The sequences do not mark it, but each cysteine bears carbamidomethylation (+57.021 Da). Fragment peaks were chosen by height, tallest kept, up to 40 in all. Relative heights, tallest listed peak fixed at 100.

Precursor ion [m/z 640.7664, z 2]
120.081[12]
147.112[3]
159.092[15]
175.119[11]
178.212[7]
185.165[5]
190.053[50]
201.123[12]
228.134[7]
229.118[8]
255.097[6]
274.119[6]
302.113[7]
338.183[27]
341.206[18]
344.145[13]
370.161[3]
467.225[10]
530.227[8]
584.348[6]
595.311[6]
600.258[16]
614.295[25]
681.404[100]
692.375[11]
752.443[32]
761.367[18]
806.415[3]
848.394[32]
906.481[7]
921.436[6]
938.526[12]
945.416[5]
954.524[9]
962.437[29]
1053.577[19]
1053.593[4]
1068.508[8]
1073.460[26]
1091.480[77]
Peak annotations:
175.119  y1
338.183  y2
467.225  y3
614.295  y4
761.367  y5
848.394  y6
962.437  y7
1091.480  y8
190.053  b1
945.416  y7-17
1073.460  y8-18
255.097  b2-64
120.081  Imm-F
Assignment: [Acetyl]-M[Oxidation]ENSFFEYR 0.99
Elemental formula: C57H77N13O19S
Precursor error: +0.2 ppm
Bond coverage: 8 of 8
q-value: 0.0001
Source protein: Transcription termination factor 2 (LOC113504924, A0A7E5WR48)
Protein positions: 1-9
Organism: Trichoplusia ni
Order taken from the database: none

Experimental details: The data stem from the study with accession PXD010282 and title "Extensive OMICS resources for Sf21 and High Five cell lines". The study covers Spodoptera frugiperda and Trichoplusia ni. The sample: strain: High Five; material: cells; extract: tryptic peptides, high pH reversed-phase prefractionated; method: MaxQuant Andromeda peak list, HCD FTMS. Enzymatic digestion was performed using trypsin. Charge deconvolution was applied to those fragments whose charge was readable.